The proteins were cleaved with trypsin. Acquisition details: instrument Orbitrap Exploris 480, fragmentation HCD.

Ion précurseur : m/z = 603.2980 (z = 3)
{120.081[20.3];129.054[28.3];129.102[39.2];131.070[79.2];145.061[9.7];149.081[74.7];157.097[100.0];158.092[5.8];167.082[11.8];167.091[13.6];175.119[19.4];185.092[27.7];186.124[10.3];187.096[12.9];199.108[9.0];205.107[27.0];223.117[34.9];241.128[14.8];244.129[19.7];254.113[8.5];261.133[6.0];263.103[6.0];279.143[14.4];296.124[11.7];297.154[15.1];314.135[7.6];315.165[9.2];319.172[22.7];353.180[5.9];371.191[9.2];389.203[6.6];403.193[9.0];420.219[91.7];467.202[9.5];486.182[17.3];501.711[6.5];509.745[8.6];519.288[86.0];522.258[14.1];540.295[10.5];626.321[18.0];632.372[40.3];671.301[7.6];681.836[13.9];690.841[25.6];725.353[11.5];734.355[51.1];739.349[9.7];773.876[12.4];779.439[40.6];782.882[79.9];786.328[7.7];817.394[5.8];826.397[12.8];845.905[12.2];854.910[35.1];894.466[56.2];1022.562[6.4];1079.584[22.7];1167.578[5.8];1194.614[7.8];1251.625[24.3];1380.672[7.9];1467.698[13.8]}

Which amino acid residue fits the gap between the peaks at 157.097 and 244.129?
Observed 87.032, residue mass 87.032, matched to serine (S).

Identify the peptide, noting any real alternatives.
VGSPSEGDGKDFLVTGSR [confident]

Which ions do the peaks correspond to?
120.081 -> imm(F), 129.102 -> a2, 145.061 -> int. GS, 157.097 -> b2, 158.092 -> y1-NH3, 167.082 -> int. SP-H2O, 175.119 -> y1, 185.092 -> int. SP, 186.124 -> int. GK, 244.129 -> b3, 263.103 -> int. DF, 296.124 -> int. PSE-H2O, 314.135 -> int. PSE, 319.172 -> y3, 403.193 -> y4-NH3, 420.219 -> y4, 486.182 -> int. PSEGD, 519.288 -> y5, 522.258 -> y15³⁺, 540.295 -> y10²⁺, 626.321 -> y12²⁺, 632.372 -> y6, 681.836 -> y13-H2O²⁺, 690.841 -> y13²⁺, 725.353 -> y14-H2O²⁺, 734.355 -> y14²⁺, 773.876 -> b16²⁺, 779.439 -> y7, 782.882 -> y15²⁺, 786.328 -> b9, 817.394 -> b17²⁺, 826.397 -> y16²⁺, 845.905 -> y17-H2O²⁺, 854.910 -> y17²⁺, 894.466 -> y8, 1022.562 -> y9, 1079.584 -> y10, 1194.614 -> y11, 1251.625 -> y12, 1380.672 -> y13, 1467.698 -> y14